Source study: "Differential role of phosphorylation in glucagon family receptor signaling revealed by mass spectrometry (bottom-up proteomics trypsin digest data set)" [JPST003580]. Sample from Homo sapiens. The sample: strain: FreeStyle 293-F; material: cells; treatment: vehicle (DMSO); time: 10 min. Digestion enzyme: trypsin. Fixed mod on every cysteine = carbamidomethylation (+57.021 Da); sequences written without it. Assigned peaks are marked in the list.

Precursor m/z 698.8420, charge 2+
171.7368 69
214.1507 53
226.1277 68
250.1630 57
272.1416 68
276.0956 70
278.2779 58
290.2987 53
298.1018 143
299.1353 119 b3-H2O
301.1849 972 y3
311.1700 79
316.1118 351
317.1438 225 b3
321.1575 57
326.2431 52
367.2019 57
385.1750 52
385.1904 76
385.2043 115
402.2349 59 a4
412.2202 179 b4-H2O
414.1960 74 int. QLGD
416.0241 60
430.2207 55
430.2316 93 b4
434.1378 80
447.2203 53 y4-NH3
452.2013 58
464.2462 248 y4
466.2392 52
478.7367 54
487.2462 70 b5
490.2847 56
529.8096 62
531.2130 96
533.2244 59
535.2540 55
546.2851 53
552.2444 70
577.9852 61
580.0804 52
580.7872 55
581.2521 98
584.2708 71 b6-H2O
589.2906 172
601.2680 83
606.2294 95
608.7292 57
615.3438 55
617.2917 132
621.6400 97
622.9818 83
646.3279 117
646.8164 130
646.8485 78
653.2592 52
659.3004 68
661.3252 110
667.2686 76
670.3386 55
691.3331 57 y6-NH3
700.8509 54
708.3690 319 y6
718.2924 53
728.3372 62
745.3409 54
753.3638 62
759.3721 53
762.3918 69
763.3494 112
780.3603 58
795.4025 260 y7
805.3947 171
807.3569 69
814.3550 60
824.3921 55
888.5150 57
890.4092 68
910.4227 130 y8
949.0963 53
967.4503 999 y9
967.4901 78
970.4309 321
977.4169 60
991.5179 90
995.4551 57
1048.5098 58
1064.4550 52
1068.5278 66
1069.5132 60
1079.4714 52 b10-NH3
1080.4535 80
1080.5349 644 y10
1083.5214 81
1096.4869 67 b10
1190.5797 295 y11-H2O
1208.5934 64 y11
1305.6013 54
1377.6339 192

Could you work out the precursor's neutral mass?
A neutral mass of 1395.669 Da follows from (m/z − 1.00728) × 2.

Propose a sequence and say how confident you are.
TSQLGDSPFYPGK
Certainty: almost certain
Lower-ranked matches: none

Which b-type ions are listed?
b3, b4, b5 and b10.

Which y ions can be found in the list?
y3, y4, y6, y7, y8, y9, y10 and y11.

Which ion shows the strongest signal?
Peak at m/z 967.4503, assigned y9: the last 9 residues (GDSPFYPGK), charge 1+.